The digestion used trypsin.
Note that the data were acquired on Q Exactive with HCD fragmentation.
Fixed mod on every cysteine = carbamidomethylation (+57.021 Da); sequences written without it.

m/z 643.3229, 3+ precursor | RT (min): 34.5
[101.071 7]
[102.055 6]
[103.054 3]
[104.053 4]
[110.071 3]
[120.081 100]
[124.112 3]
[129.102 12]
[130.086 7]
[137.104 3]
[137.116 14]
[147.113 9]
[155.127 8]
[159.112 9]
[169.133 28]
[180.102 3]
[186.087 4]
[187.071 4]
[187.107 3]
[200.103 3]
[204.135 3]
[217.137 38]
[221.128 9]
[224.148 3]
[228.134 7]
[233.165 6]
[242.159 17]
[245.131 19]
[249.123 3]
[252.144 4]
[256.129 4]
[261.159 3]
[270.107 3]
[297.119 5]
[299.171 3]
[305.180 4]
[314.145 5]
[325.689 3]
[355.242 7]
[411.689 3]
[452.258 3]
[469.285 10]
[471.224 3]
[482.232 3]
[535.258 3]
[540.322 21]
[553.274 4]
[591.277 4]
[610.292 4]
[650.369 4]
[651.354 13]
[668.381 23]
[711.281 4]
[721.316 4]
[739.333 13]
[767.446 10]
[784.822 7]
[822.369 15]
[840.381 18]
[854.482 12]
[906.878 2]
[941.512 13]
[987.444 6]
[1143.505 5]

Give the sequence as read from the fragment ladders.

The precursor is at m/z 643.3229, its charge is 3+, and its neutral mass is 1926.947 Da.

y series (read from the C-terminus; start 19.018, water plus a proton):
y1 155.127: +136.109 = K(+8.01)
y2 242.159: +87.032 = S
y3 355.242: +113.083 = L/I
y4 469.285: +114.043 = N
y5 540.322: +71.037 = A
y6 668.381: +128.059 = Q
y7 767.446: +99.065 = V
y8 854.482: +87.036 = S
y9 941.512: +87.030 = S
From: last y ion; to: whole peptide (MH+); difference: 986.44 = residues left unassigned

b fragments, read from the N-terminus, starting with one proton (1.007):
b ion 252.144: +251.137 = residues left unassigned
b ion 482.232: +230.088 = a gap (could be E + T, in either order)
b ion 553.274: +71.042 = A
b ion 610.292: +57.018 = G
b ion 739.333: +129.041 = E
b ion 840.381: +101.048 = T
b ion 987.444: +147.063 = F

That gives [251.137][230.088]AGETFSSVQANLSK(+8); these steps do not settle the rest. Any L could be I.

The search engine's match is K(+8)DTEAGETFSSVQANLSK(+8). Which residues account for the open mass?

251.137 Da is K(+8)D, whose residues add up to 251.136.
230.088 Da is TE, whose residues add up to 230.090.
Whole peptide: calculated 1926.951 Da, measured 1926.947.

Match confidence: 99%
Labelled peaks:
m/z 101.071: Imm-Q
m/z 102.055: Imm-E
m/z 120.081: Imm-F
m/z 137.116: y1-H2O
m/z 155.127: y1
m/z 159.112: internal-SV-CO
m/z 186.087: internal-AN
m/z 187.071: internal-GE
m/z 187.107: internal-SV
m/z 200.103: internal-QA
m/z 221.128: internal-TF-CO
m/z 224.148: a2
m/z 228.134: internal-VQ
m/z 242.159: y2
m/z 249.123: internal-TF
m/z 252.144: b2
m/z 299.171: internal-VQA
m/z 314.145: internal-QAN
m/z 325.689: y6-H2O 2+
m/z 355.242: y3
m/z 411.689: b8-H2O 2+
m/z 452.258: y4-NH3
m/z 469.285: y4
m/z 482.232: b4
m/z 535.258: b5-H2O
m/z 540.322: y5
m/z 553.274: b5
m/z 610.292: b6
m/z 650.369: y6-H2O
m/z 651.354: y6-NH3
m/z 668.381: y6
m/z 721.316: b7-H2O
m/z 739.333: b7
m/z 767.446: y7
m/z 822.369: b8-H2O
m/z 840.381: b8
m/z 854.482: y8
m/z 941.512: y9
m/z 987.444: b9
m/z 1143.505: b11-H2O